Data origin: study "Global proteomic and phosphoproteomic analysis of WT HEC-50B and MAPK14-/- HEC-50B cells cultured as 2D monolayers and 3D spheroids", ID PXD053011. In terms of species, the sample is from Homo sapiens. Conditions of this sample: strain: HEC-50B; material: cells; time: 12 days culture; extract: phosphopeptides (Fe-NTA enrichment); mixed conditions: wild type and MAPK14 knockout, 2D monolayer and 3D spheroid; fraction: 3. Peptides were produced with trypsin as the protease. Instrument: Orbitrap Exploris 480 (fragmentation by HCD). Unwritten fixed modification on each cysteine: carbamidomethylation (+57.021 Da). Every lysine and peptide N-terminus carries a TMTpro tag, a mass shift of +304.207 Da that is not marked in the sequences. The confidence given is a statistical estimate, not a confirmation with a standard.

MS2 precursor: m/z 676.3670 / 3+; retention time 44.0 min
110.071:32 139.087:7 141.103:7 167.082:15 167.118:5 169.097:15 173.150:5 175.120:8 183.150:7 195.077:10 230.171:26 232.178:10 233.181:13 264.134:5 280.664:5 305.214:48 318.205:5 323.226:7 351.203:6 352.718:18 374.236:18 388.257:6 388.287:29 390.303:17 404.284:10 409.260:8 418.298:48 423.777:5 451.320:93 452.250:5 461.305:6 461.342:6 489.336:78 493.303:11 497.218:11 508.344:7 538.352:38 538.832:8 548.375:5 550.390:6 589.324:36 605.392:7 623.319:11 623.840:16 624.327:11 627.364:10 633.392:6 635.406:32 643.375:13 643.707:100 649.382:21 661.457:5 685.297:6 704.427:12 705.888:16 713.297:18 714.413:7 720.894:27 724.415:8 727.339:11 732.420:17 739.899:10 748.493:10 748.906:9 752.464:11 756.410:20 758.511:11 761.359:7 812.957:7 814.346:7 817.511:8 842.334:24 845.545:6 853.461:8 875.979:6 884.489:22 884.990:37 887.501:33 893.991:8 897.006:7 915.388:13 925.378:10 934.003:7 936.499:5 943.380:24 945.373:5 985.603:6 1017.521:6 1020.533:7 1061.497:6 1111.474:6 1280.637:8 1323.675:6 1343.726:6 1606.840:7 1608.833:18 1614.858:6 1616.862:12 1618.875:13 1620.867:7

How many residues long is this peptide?
The peptide is 13 residues long.

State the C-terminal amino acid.
Lysine, written K.

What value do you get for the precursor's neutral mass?
A neutral mass of 2026.079 Da follows from (m/z − 1.00728) × 3.

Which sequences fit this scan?
1) LAPPS(ph)PAREGTDK (almost certain, 99%)

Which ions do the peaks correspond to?
643.707  precursor-H3PO4+++
451.320  y1
489.336  b2
305.214  cleaved tag
418.298  b1
589.324  y8++
720.894  y11-H3PO4++
649.382  y3-H2O
756.410  y12-H3PO4++
390.303  a1
623.840  y9-H3PO4++
752.464  b5-H3PO4
739.899  b12-H3PO4++
724.415  y4
538.832  b8-H3PO4++
853.461  y5
1343.726  y10-H3PO4
461.342  a2

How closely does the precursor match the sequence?
We calculate m/z 676.3655, so the error is +2.3 ppm.

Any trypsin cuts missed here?
1, after R8.

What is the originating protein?
Liprin-alpha-3 (PPFIA3, O75145), residues 679 to 691.